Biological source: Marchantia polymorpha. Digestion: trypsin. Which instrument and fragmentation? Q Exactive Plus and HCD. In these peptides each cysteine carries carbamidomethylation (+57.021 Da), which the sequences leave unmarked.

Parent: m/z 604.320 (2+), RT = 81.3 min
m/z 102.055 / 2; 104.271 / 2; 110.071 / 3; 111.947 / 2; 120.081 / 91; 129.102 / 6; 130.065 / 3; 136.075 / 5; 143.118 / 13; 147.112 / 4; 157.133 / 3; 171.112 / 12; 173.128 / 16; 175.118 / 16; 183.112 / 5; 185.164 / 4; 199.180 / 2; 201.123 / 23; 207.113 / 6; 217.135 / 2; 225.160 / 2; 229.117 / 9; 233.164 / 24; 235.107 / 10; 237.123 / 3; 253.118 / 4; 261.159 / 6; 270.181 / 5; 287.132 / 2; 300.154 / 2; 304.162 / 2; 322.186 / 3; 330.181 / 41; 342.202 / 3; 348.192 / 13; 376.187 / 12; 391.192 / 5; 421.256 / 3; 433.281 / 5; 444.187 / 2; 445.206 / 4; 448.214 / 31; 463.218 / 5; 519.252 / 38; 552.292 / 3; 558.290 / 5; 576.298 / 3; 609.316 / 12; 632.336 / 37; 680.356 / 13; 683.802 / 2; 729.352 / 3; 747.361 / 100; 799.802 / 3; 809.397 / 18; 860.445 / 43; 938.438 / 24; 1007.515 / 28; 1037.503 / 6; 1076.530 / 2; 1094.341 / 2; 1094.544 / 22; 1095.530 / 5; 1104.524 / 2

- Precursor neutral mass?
  Take the m/z, subtract 1.00728, multiply what remains by 2, and you get 1206.625 Da.

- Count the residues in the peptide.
  Residues: 11.

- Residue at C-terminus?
  Arginine, i.e. R.

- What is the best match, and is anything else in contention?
  * LSFIDLAGSER 99%

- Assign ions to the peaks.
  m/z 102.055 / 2 [Imm-E]; 104.271 / 2 [?]; 110.071 / 3 [?]; 111.947 / 2 [?]; 120.081 / 91 [Imm-F]; 129.102 / 6 [?]; 130.065 / 3 [?]; 136.075 / 5 [?]; 143.118 / 13 [?]; 147.112 / 4 [?]; 157.133 / 3 [?]; 171.112 / 12 [?]; 173.128 / 16 [a2]; 175.118 / 16 [y1]; 183.112 / 5 [b2-H2O]; 185.164 / 4 [?]; 199.180 / 2 [?]; 201.123 / 23 [b2]; 207.113 / 6 [internal-SF-CO]; 217.135 / 2 [?]; 225.160 / 2 [?]; 229.117 / 9 [internal-ID]; 233.164 / 24 [internal-FI-CO]; 235.107 / 10 [internal-SF]; 237.123 / 3 [?]; 253.118 / 4 [?]; 261.159 / 6 [internal-FI]; 270.181 / 5 [?]; 287.132 / 2 [y2-NH3]; 300.154 / 2 [internal-DLA]; 304.162 / 2 [y2]; 322.186 / 3 [?]; 330.181 / 41 [b3-H2O]; 342.202 / 3 [internal-IDL]; 348.192 / 13 [b3]; 376.187 / 12 [internal-FID]; 391.192 / 5 [y3]; 421.256 / 3 [?]; 433.281 / 5 [?]; 444.187 / 2 [?]; 445.206 / 4 [?]; 448.214 / 31 [y4]; 463.218 / 5 [internal-SFID]; 519.252 / 38 [y5]; 552.292 / 3 [?]; 558.290 / 5 [b5-H2O]; 576.298 / 3 [b5]; 609.316 / 12 [?]; 632.336 / 37 [y6]; 680.356 / 13 [?]; 683.802 / 2 [?]; 729.352 / 3 [y7-H2O]; 747.361 / 100 [y7]; 799.802 / 3 [?]; 809.397 / 18 [?]; 860.445 / 43 [y8]; 938.438 / 24 [?]; 1007.515 / 28 [y9]; 1037.503 / 6 [?]; 1076.530 / 2 [y10-H2O]; 1094.341 / 2 [?]; 1094.544 / 22 [y10]; 1095.530 / 5 [?]; 1104.524 / 2 [?]

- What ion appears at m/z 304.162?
  m/z 304.162 is assigned as y2, that is, the last 2 residues (ER), charge 1+.

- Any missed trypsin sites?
  No.

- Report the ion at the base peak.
  The identity of the m/z 747.361 peak is y7: the last 7 residues (DLAGSER), charge 1+.